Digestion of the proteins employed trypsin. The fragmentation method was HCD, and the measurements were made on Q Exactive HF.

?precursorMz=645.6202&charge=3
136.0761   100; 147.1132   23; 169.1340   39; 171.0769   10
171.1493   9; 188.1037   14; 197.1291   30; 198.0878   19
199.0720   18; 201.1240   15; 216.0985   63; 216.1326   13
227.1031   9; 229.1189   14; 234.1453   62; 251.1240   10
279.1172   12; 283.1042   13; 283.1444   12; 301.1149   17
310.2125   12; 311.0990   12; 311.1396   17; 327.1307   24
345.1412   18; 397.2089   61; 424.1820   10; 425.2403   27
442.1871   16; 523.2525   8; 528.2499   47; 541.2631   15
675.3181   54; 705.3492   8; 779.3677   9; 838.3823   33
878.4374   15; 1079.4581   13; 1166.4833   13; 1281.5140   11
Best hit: NTEPVLDSD(-18.01)GSYFMYSK, probability 45%; or NTEPVLDSDGS(-18.01)YFMYSK, probability 35%; or NTEPVLDS(-18.01)DGSYFMYSK, probability 5%; or other, probability 15%
The doubt is over which residue is modified.
Interpreted peaks, assuming the first: 136.0761 is Y immonium, 216.0985 is b2, 234.1453 is y2, 397.2089 is y3, 675.3181 is y5, 528.2499 is y4, 169.1340 is int PV-28, 838.3823 is y6, 197.1291 is int PV, 425.2403 is int PVLD, 327.1307 is b3-18, 147.1132 is y1, 198.0878 is b2-18, 345.1412 is b3, 199.0720 is b2-17, 311.1396 is int YF, 541.2631 is b5, 201.1240 is int LD-28, 188.1037 is a2, 229.1189 is int LD, 1166.4833 is y10, 216.1326 is y2-18, 1079.4581 is y9, 310.2125 is int PVL, 283.1444 is int YF-28, 279.1172 is int FM, 1281.5140 is y11, 251.1240 is int FM-28, 424.1820 is b4-18, 227.1031 is int EP, 523.2525 is b5-18